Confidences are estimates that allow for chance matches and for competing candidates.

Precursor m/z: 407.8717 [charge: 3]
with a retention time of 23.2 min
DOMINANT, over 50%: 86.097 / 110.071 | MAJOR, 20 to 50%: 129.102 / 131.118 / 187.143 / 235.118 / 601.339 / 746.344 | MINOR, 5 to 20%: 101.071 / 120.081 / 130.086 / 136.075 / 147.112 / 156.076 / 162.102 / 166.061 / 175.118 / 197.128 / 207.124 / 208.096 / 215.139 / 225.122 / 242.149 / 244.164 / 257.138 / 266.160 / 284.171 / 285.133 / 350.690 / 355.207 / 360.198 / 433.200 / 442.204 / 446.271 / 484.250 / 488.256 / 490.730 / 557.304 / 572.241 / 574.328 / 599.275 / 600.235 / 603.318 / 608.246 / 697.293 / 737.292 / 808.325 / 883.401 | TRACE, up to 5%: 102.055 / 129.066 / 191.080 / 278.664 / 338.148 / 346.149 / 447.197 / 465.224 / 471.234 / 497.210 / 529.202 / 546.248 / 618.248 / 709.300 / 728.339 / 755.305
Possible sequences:
1. LQPHFDEAHK | confident
Formula: C55H80N16O16
Explained intensity: 57%
Backbone bonds with an ion: 8 of 9
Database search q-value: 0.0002
Species: Mytilus edulis
Order not fixed by the main ion series: L1-Q2
Peak assignments:
  147.112 y1
  284.171 y2
  355.207 y3
  484.250 y4
  599.275 y5
  746.344 y6
  883.401 y7
  442.204 y7^2
  490.730 y8^2
  242.149 b2
  129.102 y1-H2O
  130.086 y1-NH3
  266.160 y2-H2O
  728.339 y6-H2O
  433.200 y7-H2O^2
  546.248 y9-NH3^2
  225.122 b2-NH3
  207.124 internal-PH-CO
  235.118 internal-PH
  257.138 internal-HF-CO
  285.133 internal-HF
  497.210 internal-PHFD
  529.202 internal-HFDE
  697.293 internal-PHFDEA
  86.097 imm(L/I)
  101.071 imm(Q)
  102.055 imm(E)
  110.071 imm(H)
  120.081 imm(F)

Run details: The sample derives from Mytilus edulis. Experimental condition: material: digestive gland mitochondria; extract: phosphoprotein enrichment; treatment: hypoxia-reoxygenation (10 min anoxia, 15 min reoxygenation). Protein cleavage by trypsin. Instrument: Q Exactive.